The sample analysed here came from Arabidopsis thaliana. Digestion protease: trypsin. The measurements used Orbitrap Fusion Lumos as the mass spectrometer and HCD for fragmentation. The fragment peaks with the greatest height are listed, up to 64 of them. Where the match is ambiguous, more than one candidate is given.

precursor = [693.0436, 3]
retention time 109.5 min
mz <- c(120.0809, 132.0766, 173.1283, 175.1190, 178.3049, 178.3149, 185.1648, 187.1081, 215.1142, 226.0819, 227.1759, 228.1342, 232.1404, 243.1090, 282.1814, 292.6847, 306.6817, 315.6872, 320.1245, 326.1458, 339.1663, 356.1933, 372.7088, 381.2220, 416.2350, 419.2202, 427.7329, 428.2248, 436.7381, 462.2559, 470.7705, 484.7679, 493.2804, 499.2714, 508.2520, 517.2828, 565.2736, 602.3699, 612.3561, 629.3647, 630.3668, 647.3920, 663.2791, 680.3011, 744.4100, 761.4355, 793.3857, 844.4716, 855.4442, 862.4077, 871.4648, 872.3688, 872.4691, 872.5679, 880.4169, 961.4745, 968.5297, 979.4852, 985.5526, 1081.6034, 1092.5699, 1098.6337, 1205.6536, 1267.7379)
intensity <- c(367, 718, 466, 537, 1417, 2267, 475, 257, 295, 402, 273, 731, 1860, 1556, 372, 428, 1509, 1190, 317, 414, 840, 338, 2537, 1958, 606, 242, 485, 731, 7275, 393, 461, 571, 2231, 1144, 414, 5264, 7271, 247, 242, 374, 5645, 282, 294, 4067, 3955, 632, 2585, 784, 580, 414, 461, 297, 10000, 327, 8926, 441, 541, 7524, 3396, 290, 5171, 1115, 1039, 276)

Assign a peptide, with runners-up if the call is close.
(+229.16)-DATLNQLLVSLDGFEGR
Confidence: almost certain
Could also be: n/a

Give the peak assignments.
872.4691,b6
880.4169,y8
979.4852,y9
565.2736,y5
630.3668,b4
517.2828,b3
1092.5699,y10
680.3011,y6
744.4100,b5
985.5526,b7
793.3857,y7
232.1404,y2
243.1090,int NQ
499.2714,b3-18
1098.6337,b8
1205.6536,y11
844.4716,a6
228.1342,int LN
416.2350,b2
855.4442,b6-17
968.5297,b7-17
175.1190,y1
961.4745,y9-18
508.2520,y4
862.4077,y8-18
120.0809,Imm-F
356.1933,int LNQ
320.1245,int DGF
215.1142,y2-17
663.2791,y6-17
1081.6034,b8-17
227.1759,int LL
187.1081,int VS
602.3699,a4
612.3561,b4-18

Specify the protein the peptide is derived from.
Probable inactive ATP-dependent zinc metalloprotease FTSHI 2, chloroplastic (FTSHI2, A8MPR5), residues 530 to 546; it is shared, with other genes numbering 3.

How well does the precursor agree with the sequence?
The calculated m/z equals 693.0424; accordingly, the error equals +1.7 ppm.

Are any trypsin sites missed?
Missed cleavages: none.